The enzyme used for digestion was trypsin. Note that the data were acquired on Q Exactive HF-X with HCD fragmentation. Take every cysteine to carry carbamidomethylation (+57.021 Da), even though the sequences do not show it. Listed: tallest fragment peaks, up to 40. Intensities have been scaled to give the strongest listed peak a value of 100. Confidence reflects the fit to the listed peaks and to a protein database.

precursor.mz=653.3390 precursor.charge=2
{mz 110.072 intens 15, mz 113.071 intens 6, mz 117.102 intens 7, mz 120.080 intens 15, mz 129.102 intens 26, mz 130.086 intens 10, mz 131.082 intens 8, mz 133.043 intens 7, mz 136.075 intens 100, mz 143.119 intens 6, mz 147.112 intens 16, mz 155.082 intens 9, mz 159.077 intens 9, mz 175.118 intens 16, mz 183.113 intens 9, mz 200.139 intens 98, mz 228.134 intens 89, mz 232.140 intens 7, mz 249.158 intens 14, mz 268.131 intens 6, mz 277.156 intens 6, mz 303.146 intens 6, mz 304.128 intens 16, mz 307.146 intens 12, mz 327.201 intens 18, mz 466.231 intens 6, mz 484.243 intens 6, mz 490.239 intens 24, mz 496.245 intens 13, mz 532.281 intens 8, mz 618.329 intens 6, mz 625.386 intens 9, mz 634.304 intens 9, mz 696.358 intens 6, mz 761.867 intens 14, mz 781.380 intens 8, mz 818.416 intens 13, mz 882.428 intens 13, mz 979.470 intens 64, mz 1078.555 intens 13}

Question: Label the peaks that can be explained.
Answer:
| m/z | ion |
|---|---|
| 147.112 | y1 +K |
| 496.245 | y4 +YGE |
| 696.358 | y6 +TV |
| 882.428 | y8 +GE |
| 979.470 | y9 +P |
| 490.239 | y9(2+) |
| 1078.555 | y10 +V |
| 228.134 | b2 +NI |
| 327.201 | b3 +V |
| 129.102 | y1-H2O |
| 130.086 | y1-NH3 |
| 200.139 | a2 |
| 155.082 | internal PG |
| 484.243 | internal PGETV |
| 136.075 | immonium Y |

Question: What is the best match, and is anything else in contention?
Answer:
1) NIVPGETVYGEK, probability 99%